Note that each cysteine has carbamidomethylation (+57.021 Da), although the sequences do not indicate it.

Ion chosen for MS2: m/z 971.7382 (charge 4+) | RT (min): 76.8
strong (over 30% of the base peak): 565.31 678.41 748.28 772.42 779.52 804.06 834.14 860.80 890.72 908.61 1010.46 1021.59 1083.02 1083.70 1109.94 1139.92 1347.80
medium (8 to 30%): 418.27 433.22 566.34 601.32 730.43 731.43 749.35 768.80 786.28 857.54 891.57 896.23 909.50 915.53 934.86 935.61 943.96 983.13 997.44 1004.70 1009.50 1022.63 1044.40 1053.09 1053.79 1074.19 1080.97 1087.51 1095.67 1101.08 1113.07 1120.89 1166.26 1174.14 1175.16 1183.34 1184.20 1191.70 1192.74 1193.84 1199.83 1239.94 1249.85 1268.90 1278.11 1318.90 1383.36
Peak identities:
- y3, 418.27
- y4, 565.31
- y5, 678.41
- y6, 779.52
- y7, 908.61
- y8, 1021.59
- y10, 1191.70
- y15++, 804.06
- y17++, 896.23
- y19++, 1009.50
- y20++, 1053.09
- y21++, 1109.94
- y22++, 1183.34
- b4, 433.22
- b6, 601.32
- b7, 748.28
- b20++, 1083.02
- b21++, 1139.92
- b23++, 1239.94
- b25++, 1318.90
- b7-H2O, 730.43
- b20-H2O++, 1074.19
- b22-H2O++, 1166.26
- y4 iso1, 566.34
- b7 iso1, 749.35
- y7 iso1, 909.50
- y8 iso1, 1022.63
- y10 iso1, 1192.74
First choice: TAPYPAFPTDMQAQFISLNAIAEGTGAVIETIFENR
How sure: 99%
Chemical formula: C175H267N43O55S | Precursor error: +2.5 ppm | Intensity explained: 51% | Stretches of unproven order: T1-Y4, P5-A6, P8-Q14, L18-N19, A22-E23, G24-T25, A27-V28, E34-R36

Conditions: The enzyme used for digestion was trypsin. Fragment m/z values are accurate only to about 0.5.